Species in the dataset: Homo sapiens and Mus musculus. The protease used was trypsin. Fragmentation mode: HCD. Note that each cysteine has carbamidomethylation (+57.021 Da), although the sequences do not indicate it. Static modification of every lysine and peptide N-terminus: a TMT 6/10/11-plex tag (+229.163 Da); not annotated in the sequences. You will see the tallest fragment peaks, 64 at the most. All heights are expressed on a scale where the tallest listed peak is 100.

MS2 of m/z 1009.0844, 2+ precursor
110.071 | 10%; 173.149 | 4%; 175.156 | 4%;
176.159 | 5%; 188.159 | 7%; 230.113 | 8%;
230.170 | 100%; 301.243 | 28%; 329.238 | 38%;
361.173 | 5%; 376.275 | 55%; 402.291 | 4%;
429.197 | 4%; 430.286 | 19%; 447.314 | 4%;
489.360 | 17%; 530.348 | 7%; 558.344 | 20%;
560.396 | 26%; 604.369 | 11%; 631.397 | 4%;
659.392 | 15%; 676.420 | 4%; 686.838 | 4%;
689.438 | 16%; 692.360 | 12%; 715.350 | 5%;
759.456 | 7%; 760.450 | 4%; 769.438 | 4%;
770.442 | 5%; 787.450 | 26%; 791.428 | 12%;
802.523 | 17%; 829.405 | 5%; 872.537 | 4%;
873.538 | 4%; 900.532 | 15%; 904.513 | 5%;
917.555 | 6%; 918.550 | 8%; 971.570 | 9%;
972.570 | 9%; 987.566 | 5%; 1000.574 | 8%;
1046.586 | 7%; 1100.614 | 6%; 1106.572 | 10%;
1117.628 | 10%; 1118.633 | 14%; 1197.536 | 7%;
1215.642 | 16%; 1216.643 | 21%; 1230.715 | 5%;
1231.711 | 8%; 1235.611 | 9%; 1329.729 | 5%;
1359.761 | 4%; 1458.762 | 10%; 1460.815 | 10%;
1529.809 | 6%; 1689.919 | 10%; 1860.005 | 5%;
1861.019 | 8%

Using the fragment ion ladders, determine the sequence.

A precursor at m/z 1009.0844 with charge 2+ means a neutral mass of 2016.154 Da.

The y ions, taken from the C-terminus, build up from water plus a proton (19.018):
y1 376.275: +357.257 = K(+229.16)
y2 489.360: +113.085 = L/I
y3 560.396: +71.036 = A
y4 689.438: +129.042 = E
y5 802.523: +113.085 = L/I
y6 917.555: +115.032 = D
y7 1046.586: +129.031 = E
y8 1117.628: +71.042 = A
y9 1230.715: +113.087 = L/I
Going from the last y ion to the whole peptide (MH+): 786.45 = a gap of unknown composition

Starting from a proton (1.007), the b series reads from the N-terminus:
b1 329.238: +328.231 = V with the terminal +229.16
b2 430.286: +101.048 = T
b3 558.344: +128.058 = Q
b4 659.392: +101.048 = T
b5 787.450: +128.058 = Q
b6 900.532: +113.082 = L/I
b7 971.570: +71.038 = A
b8 1100.614: +129.044 = E
b9 1215.642: +115.028 = D

Peptide matched to the spectrum: VTQTQLAEDIEALK, computed mass 2016.151 Da. The ladders do not distinguish L from I.

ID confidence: very high, 99%
Identified fragments: 230.170 (tag ion), 376.275 (y1), 329.238 (b1), 301.243 (a1), 560.396 (y3), 787.450 (b5), 1216.643 (b9 13C), 558.344 (b3), 430.286 (b2), 489.360 (y2), 802.523 (y5), 689.438 (y4), 1215.642 (b9), 900.532 (b6), 659.392 (b4), 1118.633 (y8 13C), 1117.628 (y8), 972.570 (b7 13C), 971.570 (b7), 230.113 (internal TQ), 1000.574 (parent-17(2+)), 530.348 (a3), 759.456 (a5), 1046.586 (y7), 917.555 (y6), 1100.614 (b8), 1230.715 (y9), 402.291 (a2), 769.438 (b5-18), 631.397 (a4), 873.538 (a6 13C), 872.537 (a6), 429.197 (internal LAED)